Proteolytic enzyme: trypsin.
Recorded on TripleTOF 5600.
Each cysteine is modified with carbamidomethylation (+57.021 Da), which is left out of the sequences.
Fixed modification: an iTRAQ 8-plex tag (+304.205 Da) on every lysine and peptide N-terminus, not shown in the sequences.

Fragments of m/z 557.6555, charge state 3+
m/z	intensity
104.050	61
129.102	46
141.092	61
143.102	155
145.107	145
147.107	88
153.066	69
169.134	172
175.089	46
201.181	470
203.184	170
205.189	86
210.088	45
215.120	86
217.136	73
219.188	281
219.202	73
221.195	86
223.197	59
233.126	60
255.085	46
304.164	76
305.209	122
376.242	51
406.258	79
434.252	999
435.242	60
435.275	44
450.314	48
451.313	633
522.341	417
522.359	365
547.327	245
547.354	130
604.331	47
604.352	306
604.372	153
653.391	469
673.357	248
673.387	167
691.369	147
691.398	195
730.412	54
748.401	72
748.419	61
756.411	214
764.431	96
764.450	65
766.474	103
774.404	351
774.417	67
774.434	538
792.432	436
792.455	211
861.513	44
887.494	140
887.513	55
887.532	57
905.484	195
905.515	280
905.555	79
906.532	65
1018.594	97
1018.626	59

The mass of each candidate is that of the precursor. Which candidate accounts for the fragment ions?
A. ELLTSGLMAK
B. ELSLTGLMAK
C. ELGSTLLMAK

The peptide is ELGSTLLMAK (C). Matched b and y ions stand at 7 for A, 7 for B and 10 for C.

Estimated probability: 0.99
Peak annotations: 104.050 imm. M, 305.209 intact tag, 406.258 a1, 434.252 b1, 451.313 y1, 522.359 y2, 547.327 b2, 604.352 b3, 653.391 y3, 673.387 b4-H2O, 691.398 b4, 766.474 y4, 774.434 b5-H2O, 792.432 b5, 887.513 b6-H2O, 905.515 b6, 1018.594 b7